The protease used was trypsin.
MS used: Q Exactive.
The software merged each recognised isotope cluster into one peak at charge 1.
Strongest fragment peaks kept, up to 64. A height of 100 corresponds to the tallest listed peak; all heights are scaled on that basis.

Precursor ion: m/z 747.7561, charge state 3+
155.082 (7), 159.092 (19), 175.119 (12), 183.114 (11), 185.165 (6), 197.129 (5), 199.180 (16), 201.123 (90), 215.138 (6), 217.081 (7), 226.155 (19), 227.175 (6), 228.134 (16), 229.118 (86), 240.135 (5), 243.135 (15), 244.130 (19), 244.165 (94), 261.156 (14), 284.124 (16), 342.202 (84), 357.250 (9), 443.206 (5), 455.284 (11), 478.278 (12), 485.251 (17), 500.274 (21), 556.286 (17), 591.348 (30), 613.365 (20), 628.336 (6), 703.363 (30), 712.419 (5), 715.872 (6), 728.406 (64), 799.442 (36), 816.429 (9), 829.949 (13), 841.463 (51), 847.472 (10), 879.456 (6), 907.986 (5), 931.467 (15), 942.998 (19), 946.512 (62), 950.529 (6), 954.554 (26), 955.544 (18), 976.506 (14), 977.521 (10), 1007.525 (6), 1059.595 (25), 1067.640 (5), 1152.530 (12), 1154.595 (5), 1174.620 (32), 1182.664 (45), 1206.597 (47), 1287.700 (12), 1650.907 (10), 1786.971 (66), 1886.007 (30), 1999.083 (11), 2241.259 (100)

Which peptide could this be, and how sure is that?
1) DILIKEEIIDIFAHYALPK (confidence 99%)

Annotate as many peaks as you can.
int(IL-CO) at 199.180 | a2 at 201.123 | int(EI-CO) at 215.138 | y2-H2O at 226.155 | int(IL) at 227.175 | b2 at 229.118 | int(EI) at 243.135 | y2 at 244.165 | b3 at 342.202 | y3 at 357.250 | int(AHYA) at 443.206 | b4 at 455.284 | int(HYAL) at 485.251 | int(IKEE) at 500.274 | y5 at 591.348 | b6 at 712.419 | y6 at 728.406 | y7 at 799.442 | y14²⁺ at 829.949 | b7 at 841.463 | b16²⁺ at 942.998 | y8 at 946.512 | y16²⁺ at 950.529 | b8 at 954.554 | y9 at 1059.595 | b9 at 1067.640 | y10 at 1174.620 | b10 at 1182.664 | y11 at 1287.700 | b14 at 1650.907 | y15 at 1786.971 | precursor at 2241.259

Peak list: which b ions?
b2, b3, b4, b6, b7, b8, b9, b10, b14 and b16.

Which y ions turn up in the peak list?
y2, y3, y5, y6, y7, y8, y9, y10, y11, y14, y15 and y16.

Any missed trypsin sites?
Number missed: 1, directly after K5.

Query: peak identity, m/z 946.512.
m/z 946.512 is assigned as y8, that is, the last 8 residues (FAHYALPK), charge 1+.